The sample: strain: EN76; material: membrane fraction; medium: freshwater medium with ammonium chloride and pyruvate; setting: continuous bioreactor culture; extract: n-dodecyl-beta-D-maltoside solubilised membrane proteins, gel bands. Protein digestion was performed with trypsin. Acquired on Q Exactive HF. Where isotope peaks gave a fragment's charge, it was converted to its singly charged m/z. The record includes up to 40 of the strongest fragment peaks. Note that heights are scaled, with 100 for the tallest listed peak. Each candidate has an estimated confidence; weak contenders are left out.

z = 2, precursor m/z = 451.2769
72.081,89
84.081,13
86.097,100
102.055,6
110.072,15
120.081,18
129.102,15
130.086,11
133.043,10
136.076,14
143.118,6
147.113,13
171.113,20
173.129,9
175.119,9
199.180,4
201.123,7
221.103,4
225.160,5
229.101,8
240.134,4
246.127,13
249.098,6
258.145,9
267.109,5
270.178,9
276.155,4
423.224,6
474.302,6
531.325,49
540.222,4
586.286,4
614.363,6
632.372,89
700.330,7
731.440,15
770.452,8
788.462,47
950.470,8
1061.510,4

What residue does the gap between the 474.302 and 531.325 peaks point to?
For a gap of 57.023, the match is glycine (G), with residue mass 57.021.

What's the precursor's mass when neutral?
900.539 Da, found by subtracting 1.00728 from the m/z and multiplying the difference by 2.

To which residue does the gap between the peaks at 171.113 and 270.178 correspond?
The gap amounts to 99.065; the matching residue is valine (V) at residue mass 99.068.

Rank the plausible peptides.
LGVTGSVLR (99%)

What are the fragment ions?
y1 at 175.119; y4 at 474.302; y5 at 531.325; y6 at 632.372; y7 at 731.440; y8 at 788.462; b2 at 171.113; b3 at 270.178; y8-H2O at 770.452; a2 at 143.118; int VT-CO at 173.129; int VT at 201.123; int GVT-H2O at 240.134; int GVT at 258.145; Imm-V at 72.081; Imm-L/I at 86.097

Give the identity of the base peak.
The ion observed at m/z 86.097 is Imm-L/I. It represents the immonium ion of leucine or isoleucine.

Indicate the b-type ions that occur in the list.
b2 and b3.

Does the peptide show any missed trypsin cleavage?
None were missed.

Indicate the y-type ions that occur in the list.
y1, y4, y5, y6, y7 and y8.